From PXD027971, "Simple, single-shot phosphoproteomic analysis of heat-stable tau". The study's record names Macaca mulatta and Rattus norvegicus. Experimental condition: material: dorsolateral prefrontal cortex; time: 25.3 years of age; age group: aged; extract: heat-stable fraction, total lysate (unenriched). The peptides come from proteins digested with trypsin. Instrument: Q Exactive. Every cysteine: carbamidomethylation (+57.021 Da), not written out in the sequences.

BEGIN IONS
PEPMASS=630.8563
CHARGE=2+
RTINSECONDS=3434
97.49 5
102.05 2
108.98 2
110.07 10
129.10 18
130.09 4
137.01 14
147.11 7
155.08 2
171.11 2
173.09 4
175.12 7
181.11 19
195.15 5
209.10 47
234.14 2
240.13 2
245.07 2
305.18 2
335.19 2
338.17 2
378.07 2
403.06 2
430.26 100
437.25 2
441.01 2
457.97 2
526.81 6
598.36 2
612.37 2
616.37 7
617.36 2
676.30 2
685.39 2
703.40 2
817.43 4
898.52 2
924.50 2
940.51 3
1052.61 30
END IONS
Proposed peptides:
#1 HAPGPGKPALSTK (confidence 90%)
Modifications: none; Explained intensity: 46%; Bonds covered: 4 of 12; Observed mass: 1259.698 Da; Order taken from the database: H1-A2, P3-K7, P8-L10, S11-T12
Peak annotations:
147.11 y1
335.19 y3
616.37 y6
1052.61 y11
526.81 y11²⁺
209.10 b2
129.10 y1-H2O
130.09 y1-NH3
181.11 a2
155.08 int(PG)
437.25 int(PGPGK)
110.07 immonium H